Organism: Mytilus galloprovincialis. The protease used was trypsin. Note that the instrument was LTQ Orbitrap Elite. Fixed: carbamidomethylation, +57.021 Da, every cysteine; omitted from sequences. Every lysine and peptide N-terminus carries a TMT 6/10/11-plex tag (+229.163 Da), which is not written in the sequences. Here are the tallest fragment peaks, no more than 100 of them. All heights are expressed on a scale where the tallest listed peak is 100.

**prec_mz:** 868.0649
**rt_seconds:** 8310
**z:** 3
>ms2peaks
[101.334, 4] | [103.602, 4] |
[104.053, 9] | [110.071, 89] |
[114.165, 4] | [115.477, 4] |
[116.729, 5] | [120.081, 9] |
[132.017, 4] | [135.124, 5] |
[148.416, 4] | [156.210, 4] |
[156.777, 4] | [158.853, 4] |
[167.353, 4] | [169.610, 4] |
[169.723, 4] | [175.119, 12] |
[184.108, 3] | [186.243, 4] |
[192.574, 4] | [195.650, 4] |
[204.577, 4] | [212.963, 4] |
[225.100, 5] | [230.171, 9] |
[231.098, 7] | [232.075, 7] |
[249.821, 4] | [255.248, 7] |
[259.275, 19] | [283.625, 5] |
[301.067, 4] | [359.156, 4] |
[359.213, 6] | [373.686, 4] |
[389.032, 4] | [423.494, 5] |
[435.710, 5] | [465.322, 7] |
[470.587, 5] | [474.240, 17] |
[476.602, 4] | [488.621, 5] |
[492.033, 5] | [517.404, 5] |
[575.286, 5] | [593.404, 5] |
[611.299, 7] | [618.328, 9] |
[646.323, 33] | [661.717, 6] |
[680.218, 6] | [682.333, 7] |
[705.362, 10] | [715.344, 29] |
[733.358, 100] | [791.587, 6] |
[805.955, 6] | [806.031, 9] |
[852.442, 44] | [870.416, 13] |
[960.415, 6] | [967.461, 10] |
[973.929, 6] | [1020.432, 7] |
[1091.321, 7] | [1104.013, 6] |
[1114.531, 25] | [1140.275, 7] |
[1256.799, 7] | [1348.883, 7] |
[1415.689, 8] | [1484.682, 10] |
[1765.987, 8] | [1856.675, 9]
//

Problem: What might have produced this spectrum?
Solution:
1. EDTASHMETEQFDGIACYLR (confident)

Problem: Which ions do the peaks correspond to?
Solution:
- M immonium, 104.053
- H immonium, 110.071
- F immonium, 120.081
- y(1), 175.119
- int(SH), 225.100
- intact tag, 230.171
- int(ET), 231.098
- int(AC), 232.075
- int(TEQ), 359.156
- b(1), 359.213
- b(6)^2+, 435.710
- b(2), 474.240
- b(3), 575.286
- y(4), 611.299
- a(4), 618.328
- b(4), 646.323
- y(5), 682.333
- a(5), 705.362
- b(5)-H2O, 715.344
- b(5), 733.358
- y(7), 852.442
- b(6), 870.416
- y(8), 967.461
- y(9), 1114.531

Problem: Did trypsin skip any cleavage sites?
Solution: None were missed.

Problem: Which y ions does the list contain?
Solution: y1, y4, y5, y7, y8 and y9.